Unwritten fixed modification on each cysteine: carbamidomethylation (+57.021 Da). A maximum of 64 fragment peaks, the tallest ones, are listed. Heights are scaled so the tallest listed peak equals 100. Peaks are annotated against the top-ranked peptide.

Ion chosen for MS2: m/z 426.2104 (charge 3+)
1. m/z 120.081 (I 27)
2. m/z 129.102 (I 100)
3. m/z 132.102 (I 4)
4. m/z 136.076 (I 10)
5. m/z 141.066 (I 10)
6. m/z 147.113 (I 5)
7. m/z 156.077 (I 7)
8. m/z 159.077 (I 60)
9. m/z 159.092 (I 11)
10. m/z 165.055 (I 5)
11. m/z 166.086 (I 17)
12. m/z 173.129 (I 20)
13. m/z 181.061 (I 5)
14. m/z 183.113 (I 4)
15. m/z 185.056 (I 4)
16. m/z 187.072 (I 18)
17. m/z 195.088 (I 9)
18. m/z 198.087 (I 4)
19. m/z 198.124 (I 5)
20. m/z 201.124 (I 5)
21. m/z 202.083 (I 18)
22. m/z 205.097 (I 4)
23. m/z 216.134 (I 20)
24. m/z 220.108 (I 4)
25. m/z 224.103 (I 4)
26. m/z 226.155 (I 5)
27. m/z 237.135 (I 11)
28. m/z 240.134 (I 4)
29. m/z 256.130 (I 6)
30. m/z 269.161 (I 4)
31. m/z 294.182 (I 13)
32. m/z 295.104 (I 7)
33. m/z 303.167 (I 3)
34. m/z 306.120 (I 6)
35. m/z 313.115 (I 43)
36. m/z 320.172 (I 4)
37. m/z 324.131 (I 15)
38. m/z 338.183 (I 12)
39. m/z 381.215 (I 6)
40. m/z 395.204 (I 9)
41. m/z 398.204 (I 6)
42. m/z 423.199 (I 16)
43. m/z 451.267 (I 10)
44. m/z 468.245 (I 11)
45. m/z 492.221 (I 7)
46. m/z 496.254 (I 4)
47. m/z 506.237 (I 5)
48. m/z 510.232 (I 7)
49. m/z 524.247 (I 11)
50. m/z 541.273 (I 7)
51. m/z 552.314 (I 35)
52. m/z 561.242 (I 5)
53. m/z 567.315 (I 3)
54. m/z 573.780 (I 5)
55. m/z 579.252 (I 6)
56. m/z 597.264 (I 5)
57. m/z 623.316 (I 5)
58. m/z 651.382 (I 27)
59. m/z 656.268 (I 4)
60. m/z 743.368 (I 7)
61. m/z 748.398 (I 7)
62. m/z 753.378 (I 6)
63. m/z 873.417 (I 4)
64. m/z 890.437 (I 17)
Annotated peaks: y(1) 166.086; y(2) 294.182; y(3) 381.215; y(4) 468.245; y(5) 567.315; y(7) 753.378; y(8) 890.437; b(2) 187.072; b(5) 524.247; b(10)^2+ 492.221; y(8)-NH3 873.417; b(5)-H2O 506.237; a(2) 159.077; a(5) 496.254; int SSK 303.167; int HGE-H2O 306.120; int TVH-H2O 320.172; int HGE 324.131; int TVH 338.183; int TVHG 395.204; int VHGE 423.199; imm F 120.081
Hits:
- DATVHGEVSSKF: almost certain
Modifications: none
Theoretical neutral mass: 1275.6095 Da
Error: -0.1 ppm
Matched intensity: 37%
Backbone bonds with an ion: 8 of 11
Observed mass: 1275.609 Da

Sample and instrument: Sample: Caenorhabditis elegans. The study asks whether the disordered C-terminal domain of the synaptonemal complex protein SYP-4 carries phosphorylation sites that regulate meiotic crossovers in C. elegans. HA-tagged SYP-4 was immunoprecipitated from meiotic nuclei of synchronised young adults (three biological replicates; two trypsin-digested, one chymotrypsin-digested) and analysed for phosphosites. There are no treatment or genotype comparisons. Sample details: strain: syp-4::ha(ie29); gfp::cosa-1(meIs8); genotype: HA-tagged SYP-4, GFP-tagged COSA-1; material: meiotic nuclei from germline; time: young adult (48 hours after L1); medium: peptone-enriched nematode growth medium with E. coli OP50; treatment: bait: anti-HA antibody (SYP-4::HA); extract: anti-HA immunoprecipitation, in-gel digestion. Proteolysis: chymotrypsin.